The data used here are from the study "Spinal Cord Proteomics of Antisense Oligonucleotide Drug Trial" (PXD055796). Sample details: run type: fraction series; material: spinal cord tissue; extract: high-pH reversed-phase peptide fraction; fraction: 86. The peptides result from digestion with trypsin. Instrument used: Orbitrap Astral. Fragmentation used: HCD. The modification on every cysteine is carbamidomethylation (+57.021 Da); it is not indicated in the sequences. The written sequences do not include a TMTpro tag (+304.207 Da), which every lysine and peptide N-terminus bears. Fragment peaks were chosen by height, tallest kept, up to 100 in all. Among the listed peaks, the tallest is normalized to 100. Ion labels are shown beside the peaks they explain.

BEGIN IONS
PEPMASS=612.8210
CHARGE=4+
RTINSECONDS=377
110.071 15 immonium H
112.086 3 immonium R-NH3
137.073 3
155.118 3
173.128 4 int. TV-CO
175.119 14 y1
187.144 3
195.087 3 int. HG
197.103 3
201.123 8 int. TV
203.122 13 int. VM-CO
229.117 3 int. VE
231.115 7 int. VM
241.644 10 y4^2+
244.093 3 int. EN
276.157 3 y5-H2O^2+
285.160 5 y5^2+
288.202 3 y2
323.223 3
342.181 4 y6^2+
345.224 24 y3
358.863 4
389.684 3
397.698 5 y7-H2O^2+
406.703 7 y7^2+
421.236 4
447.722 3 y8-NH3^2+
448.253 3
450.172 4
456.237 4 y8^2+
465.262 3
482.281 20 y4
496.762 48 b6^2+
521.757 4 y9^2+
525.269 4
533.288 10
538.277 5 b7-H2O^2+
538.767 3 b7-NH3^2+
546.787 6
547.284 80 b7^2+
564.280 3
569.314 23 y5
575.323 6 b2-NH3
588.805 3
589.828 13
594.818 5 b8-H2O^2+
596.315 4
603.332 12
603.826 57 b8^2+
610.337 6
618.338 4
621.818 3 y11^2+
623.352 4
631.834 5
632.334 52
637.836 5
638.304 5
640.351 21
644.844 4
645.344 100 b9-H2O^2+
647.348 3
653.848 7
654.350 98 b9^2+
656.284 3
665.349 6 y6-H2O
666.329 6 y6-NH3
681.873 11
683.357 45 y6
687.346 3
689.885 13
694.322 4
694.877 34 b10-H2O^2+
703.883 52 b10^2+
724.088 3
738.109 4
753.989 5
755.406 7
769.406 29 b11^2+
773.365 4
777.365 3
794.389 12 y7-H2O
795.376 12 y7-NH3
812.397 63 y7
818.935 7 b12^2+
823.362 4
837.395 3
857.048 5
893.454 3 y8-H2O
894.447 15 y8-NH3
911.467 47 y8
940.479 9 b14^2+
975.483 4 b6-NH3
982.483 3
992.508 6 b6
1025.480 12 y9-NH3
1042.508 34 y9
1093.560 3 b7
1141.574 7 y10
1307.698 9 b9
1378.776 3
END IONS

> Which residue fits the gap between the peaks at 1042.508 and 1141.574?
Subtraction gives 99.066, which matches the residue mass of valine (V) (99.068).

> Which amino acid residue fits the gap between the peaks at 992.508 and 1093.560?
The spacing of 101.052 matches threonine (T), whose residue mass is 101.048.

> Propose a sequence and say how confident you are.
  MRPSTDTITVMVENSHGLR (near certain, 99%)

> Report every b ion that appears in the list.
b6, b7, b8, b9, b10, b11, b12 and b14.

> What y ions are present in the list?
y1, y2, y3, y4, y5, y6, y7, y8, y9, y10 and y11.